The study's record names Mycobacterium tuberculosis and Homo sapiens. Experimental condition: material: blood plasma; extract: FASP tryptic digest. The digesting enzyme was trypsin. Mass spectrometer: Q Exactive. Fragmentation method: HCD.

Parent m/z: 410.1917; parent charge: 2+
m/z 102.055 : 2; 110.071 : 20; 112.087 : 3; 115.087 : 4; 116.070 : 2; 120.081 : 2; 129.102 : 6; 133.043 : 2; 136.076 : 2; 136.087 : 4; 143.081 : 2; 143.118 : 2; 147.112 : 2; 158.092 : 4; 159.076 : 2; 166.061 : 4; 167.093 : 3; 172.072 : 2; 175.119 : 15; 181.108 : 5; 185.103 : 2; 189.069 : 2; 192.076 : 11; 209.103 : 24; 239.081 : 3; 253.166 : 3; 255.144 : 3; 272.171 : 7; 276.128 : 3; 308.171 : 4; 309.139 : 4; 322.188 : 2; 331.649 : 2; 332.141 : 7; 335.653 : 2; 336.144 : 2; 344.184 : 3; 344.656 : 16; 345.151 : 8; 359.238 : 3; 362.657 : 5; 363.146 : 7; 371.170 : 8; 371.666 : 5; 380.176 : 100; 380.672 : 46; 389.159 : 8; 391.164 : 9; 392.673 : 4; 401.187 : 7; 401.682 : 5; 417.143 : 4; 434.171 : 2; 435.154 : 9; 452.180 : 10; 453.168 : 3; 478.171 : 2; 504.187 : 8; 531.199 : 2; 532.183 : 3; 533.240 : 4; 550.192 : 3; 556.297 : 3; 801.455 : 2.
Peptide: AHVDALR, carrying a calcium ion in place of two protons (+37.947 Da) at an undetermined site
How sure: 60%
Next best: none
Neutral mass: 818.369 Da
Peak assignments:
- imm H, 110.07
- imm R-NH3, 112.09
- y1-NH3, 158.09
- y1, 175.12
- a2, 181.11
- b2, 209.10
- b3, 308.17
- y3, 359.24
- precursor-H2O++, 401.19
- precursor-NH3++, 401.68
- a5, 504.19
- b5, 532.18